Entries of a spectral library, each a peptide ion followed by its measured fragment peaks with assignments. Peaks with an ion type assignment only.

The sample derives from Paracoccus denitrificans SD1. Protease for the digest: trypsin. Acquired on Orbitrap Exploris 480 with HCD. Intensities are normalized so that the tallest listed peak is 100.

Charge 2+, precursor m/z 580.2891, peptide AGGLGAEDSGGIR
86.097	79 = imm. L/I
102.055	5 = imm. E
129.066	7 = b2
143.118	37 = int GL-CO
171.112	6 = int GL
175.119	18 = y1
186.087	25 = b3
228.135	5 = int GGL
271.176	39 = y2-NH3
328.199	5 = y3-NH3
489.278	16 = y5
604.302	18 = y6
733.347	28 = y7
804.385	23 = y8
861.405	100 = y9
Assignment confidence: near certain, 99%

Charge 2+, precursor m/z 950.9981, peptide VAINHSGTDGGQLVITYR
171.113	14 = b2
175.119	18 = y1
225.099	6 = int HS
228.135	12 = int IN
252.109	17 = int NH
398.240	6 = b4
439.230	38 = y3
507.303	35 = a5
535.299	35 = b5
552.315	25 = y4
622.331	37 = b6
651.382	15 = y5
679.357	6 = b7
743.377	13 = y14-H2O^2
743.882	15 = y14-H2O^2 isotope
752.380	65 = y14^2
764.471	11 = y6
800.399	6 = y15-H2O^2
800.896	18 = y15-NH3^2
809.402	48 = y15^2
857.436	12 = y16-NH3^2
865.949	26 = y16^2
892.952	6 = y17-NH3^2
895.425	30 = b9
901.468	14 = y17^2
941.998	38 = p-H2O^2
942.488	96 = p-NH3^2
1006.571	70 = y9
1121.596	22 = y10
1222.654	17 = y11
1250.617	6 = b13
1279.665	70 = y12
1349.695	18 = b14
1366.698	100 = y13
1462.775	6 = b15
1503.755	27 = y14
1617.817	14 = y15
Assignment confidence: near certain, 99%

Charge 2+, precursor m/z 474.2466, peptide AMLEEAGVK
72.081	15 = imm. V
84.045	1 = imm. E-H2O
86.097	100 = imm. L/I
102.055	4 = imm. E
104.053	9 = imm. M
129.102	4 = y1-H2O
130.086	2 = y1-NH3
147.113	9 = y1
175.090	87 = a2
203.085	38 = b2
215.139	6 = int LE-CO
217.137	10 = int ML-CO
240.097	2 = int EAG-H2O
243.133	7 = int LE
245.131	4 = int ML
246.181	3 = y2
258.108	1 = int EAG
303.201	7 = y3
316.170	1 = b3
373.208	5 = y7^2
374.239	9 = y4
438.727	1 = y8^2
485.270	2 = y5-H2O
503.283	17 = y5
614.317	5 = y6-H2O
632.325	34 = y6
745.408	68 = y7
876.446	4 = y8
Assignment confidence: near certain, 99%

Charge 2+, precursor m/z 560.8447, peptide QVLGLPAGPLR
84.045	7 = imm. Q-NH3
86.097	54 = imm. L/I
101.071	6 = a1
141.102	12 = int PA-CO
143.119	4 = int LG-CO
169.097	14 = int PA
171.113	18 = int LG
175.119	11 = y1
200.139	43 = a2
210.124	18 = b2-H2O
228.134	21 = b2
282.181	4 = int LPA
305.687	19 = y6^2
323.208	6 = b3-H2O
324.191	20 = b3-NH3
341.219	5 = b3
380.229	6 = b4-H2O
381.213	25 = b4-NH3
398.240	6 = b4
442.276	6 = y4
493.312	5 = b5-H2O
513.312	4 = y5
551.840	28 = p-H2O^2
593.341	6 = y6-NH3
610.367	100 = y6
723.455	5 = y7
780.472	34 = y8
893.556	56 = y9
Assignment confidence: near certain, 99%

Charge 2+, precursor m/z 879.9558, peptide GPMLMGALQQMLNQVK
127.087	20 = a2
129.102	7 = y1-H2O
147.113	14 = y1
155.081	39 = b2
217.137	5 = int ML-CO
229.099	8 = int PM
243.109	6 = int NQ
245.132	5 = int ML
246.181	9 = y2
258.127	16 = a3
268.111	10 = b3-H2O
286.122	76 = b3
342.181	8 = int PML
357.214	5 = y3-NH3
371.211	44 = a4
374.239	5 = y3
399.206	27 = b4
488.283	29 = y4
502.252	12 = a5
530.247	15 = b5
559.270	6 = a6
587.269	6 = b6
601.369	19 = y5
630.310	10 = a7
640.296	7 = b7-H2O
658.305	12 = b7
732.407	23 = y6
743.393	7 = a8
771.388	8 = b8
843.440	10 = y7-NH3
860.465	20 = y7
899.443	6 = b9
988.522	30 = y8
1084.576	5 = y9-NH3
1101.606	41 = y9
1172.646	23 = y10
1212.638	11 = y11-NH3
1229.668	100 = y11
1343.690	7 = y12-NH3
1360.707	74 = y12
1473.790	18 = y13
Assignment confidence: near certain, 99%